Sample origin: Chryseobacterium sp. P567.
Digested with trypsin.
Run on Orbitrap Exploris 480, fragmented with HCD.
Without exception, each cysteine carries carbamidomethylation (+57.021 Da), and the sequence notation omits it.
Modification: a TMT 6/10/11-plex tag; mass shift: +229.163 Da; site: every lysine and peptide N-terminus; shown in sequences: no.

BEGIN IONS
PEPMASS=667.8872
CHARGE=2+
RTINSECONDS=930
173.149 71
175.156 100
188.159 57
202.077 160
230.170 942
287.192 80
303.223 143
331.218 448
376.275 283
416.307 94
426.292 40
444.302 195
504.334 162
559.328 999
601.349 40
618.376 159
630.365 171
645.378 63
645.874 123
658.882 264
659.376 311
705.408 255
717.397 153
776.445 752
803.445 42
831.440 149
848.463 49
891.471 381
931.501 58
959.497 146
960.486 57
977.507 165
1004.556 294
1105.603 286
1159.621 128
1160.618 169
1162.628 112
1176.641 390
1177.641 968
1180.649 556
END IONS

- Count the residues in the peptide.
  The peptide has 8 residues.

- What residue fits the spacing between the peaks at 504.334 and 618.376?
  Spacing 114.042 -> asparagine (N), residue mass 114.043.

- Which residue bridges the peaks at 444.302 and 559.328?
  A difference of 115.026 is observed; it matches aspartate (D), residue mass 115.027.

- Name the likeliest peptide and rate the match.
  TIDASNQK
Estimated probability: 99%

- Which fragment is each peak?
  230.17 is tag ion, 303.22 is a1, 331.22 is b1, 376.28 is y1, 416.31 is a2, 426.29 is b2-H2O, 444.30 is b2, 504.33 is y2, 559.33 is b3, 601.35 is y3-NH3, 618.38 is y3, 630.37 is b4, 658.88 is parent-H2O^2+, 659.38 is parent-NH3^2+, 705.41 is y4, 717.40 is b5, 776.45 is y5, 803.45 is a6, 831.44 is b6, 891.47 is y6, 931.50 is a7, 959.50 is b7, 1004.56 is y7